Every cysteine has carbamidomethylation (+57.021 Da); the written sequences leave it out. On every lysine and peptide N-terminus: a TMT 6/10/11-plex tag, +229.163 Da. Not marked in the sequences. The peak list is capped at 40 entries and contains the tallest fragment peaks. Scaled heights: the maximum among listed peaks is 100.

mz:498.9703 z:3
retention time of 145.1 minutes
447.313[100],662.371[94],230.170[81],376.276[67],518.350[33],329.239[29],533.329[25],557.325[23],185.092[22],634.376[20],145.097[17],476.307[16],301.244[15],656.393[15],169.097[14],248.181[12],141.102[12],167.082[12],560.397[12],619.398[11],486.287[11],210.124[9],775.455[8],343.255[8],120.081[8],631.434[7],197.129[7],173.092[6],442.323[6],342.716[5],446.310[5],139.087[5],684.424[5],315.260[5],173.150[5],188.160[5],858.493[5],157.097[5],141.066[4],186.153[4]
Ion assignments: 376.276 (y(1)), 447.313 (y(2)), 518.350 (y(3)), 619.398 (y(4)), 329.239 (b(1)), 476.307 (b(2)), 533.329 (b(3)), 662.371 (b(4)), 775.455 (b(5)), 858.493 (b(6)-H2O), 301.244 (a(1)), 634.376 (a(4)), 145.097 (int(TA-CO)), 173.092 (int(TA)), 120.081 (imm(F)), 230.170 (intact tag)
Sequences that fit: {"VFGEITTAAK": "99%"}
Modifications: only the fixed ones; Molecular formula: C63[13C]8H117N13[15N]2O19; Calculated monoisotopic mass: 1493.8859 Da; Mass error: +2.1 ppm; Share of listed intensity explained: 71%; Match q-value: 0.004; Specificity: one end was not made by the enzyme; Stretches of unproven order: none

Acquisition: Origin (species): Emiliania huxleyi. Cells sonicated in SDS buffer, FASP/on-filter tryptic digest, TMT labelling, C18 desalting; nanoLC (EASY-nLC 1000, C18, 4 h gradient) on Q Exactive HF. The proteins had been digested by trypsin. Instrument = Q Exactive HF; fragmentation = HCD.